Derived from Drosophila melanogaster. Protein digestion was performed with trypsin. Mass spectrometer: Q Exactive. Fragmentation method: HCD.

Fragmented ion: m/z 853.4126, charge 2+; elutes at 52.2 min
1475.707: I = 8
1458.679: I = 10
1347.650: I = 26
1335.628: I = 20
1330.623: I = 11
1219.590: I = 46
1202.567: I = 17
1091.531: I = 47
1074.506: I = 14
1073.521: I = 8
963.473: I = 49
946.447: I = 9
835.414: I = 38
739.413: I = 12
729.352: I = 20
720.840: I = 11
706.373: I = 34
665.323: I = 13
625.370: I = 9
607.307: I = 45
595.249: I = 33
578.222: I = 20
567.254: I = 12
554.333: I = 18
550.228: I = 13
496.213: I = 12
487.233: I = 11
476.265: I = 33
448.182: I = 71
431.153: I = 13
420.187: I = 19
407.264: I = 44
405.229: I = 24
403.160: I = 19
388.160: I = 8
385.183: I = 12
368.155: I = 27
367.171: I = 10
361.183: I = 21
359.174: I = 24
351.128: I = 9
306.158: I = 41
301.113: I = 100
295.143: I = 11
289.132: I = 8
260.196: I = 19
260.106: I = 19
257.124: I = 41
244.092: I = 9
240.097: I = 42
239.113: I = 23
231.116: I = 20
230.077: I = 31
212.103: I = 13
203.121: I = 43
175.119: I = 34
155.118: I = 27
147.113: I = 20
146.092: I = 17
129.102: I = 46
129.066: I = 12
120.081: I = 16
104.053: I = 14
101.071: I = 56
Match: VMQQQQQEVMAVMR
ID confidence: 99%
Modifications: none
Chemical formula: C69H120N22O22S3
Monoisotopic mass: 1704.8110 Da
Intensity explained: 50%
Cleavages seen: 12 of 13
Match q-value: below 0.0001
Species: Drosophila melanogaster
Observed mass: 1704.811 Da
Stretches of unproven order: V1-M2
Interpreted peaks:
  101.071 immonium Q
  104.053 immonium M
  175.119 y1+
  203.121 a2+
  231.116 b2+
  257.124 internal QQ
  260.106 internal MQ
  289.132 y2-NH3+
  306.158 y2+
  359.174 b3+
  385.183 internal QQQ
  405.229 y3+
  476.265 y4+
  487.233 b4+
  607.307 y5+
  665.323 y11-H2O++
  706.373 y6+
  729.352 y12-H2O++
  835.414 y7+
  946.447 y8-NH3+
  963.473 y8+
  1073.521 y9-H2O+
  1074.506 y9-NH3+
  1091.531 y9+
  1202.567 y10-NH3+
  1219.590 y10+
  1330.623 y11-NH3+
  1347.650 y11+
  1458.679 y12-NH3+
  1475.707 y12+